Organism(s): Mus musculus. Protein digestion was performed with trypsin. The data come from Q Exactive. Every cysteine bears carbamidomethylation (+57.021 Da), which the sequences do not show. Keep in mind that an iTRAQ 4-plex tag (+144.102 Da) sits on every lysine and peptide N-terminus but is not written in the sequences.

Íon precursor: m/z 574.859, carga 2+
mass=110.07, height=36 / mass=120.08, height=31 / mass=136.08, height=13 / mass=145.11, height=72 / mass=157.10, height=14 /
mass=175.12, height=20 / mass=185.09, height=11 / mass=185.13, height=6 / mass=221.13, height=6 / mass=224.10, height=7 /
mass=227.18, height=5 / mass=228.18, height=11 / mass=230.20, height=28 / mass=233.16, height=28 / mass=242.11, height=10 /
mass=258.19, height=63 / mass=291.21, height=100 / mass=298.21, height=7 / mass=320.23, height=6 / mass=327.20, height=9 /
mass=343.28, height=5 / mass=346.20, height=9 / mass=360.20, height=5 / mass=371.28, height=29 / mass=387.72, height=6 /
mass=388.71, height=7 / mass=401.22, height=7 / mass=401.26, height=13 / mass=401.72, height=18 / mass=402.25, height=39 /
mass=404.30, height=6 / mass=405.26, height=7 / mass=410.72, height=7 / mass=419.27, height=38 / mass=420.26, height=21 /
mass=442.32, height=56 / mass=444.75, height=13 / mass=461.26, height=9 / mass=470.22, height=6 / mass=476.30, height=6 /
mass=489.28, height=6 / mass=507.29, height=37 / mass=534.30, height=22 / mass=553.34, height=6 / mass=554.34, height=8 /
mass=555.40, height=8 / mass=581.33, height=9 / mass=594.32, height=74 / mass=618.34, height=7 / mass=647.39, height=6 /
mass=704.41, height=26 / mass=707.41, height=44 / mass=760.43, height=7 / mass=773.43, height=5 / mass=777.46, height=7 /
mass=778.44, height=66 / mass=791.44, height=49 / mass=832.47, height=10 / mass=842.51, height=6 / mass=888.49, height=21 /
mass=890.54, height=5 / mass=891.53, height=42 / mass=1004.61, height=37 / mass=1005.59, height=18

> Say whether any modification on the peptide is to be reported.
No, none to report.

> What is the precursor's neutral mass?
The expression (m/z − 1.00728) × 2 evaluates to 1147.703 Da.

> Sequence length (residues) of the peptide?
Number of residues: 8.

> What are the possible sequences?
LIALSSEK - firm

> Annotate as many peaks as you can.
ion	m/z
cleaved tag	145.11
int(IA)	185.13
a1	230.20
b1	258.19
y1	291.21
int(IAL)	298.21
a2	343.28
b2	371.28
y2-H2O	402.25
y2	420.26
b3	442.32
y3-H2O	489.28
y3	507.29
b4	555.40
y4	594.32
y5	707.41
y6-H2O	760.43
y6	778.44
y7	891.53

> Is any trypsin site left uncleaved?
No missed cleavages.

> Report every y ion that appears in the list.
y1, y2, y3, y4, y5, y6 and y7.

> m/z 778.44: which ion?
The ion observed at m/z 778.44 is y6. It represents the last 6 residues (ALSSEK), charge 1+.